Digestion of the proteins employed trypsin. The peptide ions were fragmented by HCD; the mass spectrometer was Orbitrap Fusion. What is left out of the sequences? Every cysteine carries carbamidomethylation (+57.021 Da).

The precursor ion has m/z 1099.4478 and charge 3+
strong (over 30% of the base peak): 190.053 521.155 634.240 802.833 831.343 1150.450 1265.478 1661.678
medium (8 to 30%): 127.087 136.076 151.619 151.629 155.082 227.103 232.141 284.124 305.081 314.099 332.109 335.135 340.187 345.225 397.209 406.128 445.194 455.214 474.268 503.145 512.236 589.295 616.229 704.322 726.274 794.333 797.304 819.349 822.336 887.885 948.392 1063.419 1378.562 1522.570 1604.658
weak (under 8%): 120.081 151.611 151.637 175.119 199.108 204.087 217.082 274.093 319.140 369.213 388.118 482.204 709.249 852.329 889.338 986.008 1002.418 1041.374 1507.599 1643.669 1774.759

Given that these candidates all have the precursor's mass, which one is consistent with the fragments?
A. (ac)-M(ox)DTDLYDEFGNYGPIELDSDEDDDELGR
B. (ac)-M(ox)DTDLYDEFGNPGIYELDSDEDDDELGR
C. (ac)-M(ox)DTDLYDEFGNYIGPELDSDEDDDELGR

Answer: C, (ac)-M(ox)DTDLYDEFGNYIGPELDSDEDDDELGR. Series b and y, matched ions: 23 for A, 20 for B and 27 for C.

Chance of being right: 0.99
Annotated peaks: 521.155 b4, 190.053 b1, 634.240 b5, 1265.478 y11, 1661.678 y15, 1150.450 y10, 802.833 y14++, 831.343 y15++, 503.145 b4-H2O, 284.124 internal GPE, 232.141 y2, 1604.658 y14, 948.392 y8, 1378.562 y12, 305.081 b2, 136.076 immonium Y, 406.128 b3, 797.304 b6, 819.349 y7, 704.322 y6, 1063.419 y9, 589.295 y5, 345.225 y3, 332.109 internal DTD, 474.268 y4, 1522.570 b12, 227.103 internal PE, 445.194 internal DTDL, 822.336 y15-H2O++, 335.135 internal GNY, 155.082 internal GP, 887.885 y16++, 455.214 internal PELD, 314.099 internal DTD-H2O, 397.209 internal IGPE, 340.187 internal PEL, 616.229 b5-H2O, 127.087 internal GP-CO, 388.118 b3-H2O, 1041.374 b8, 217.082 internal DT, 1774.759 y16, 175.119 y1, 1507.599 y13, 319.140 internal FGN, 482.204 internal FGNY, 120.081 immonium F, 1643.669 y15-H2O, 199.108 internal PE-CO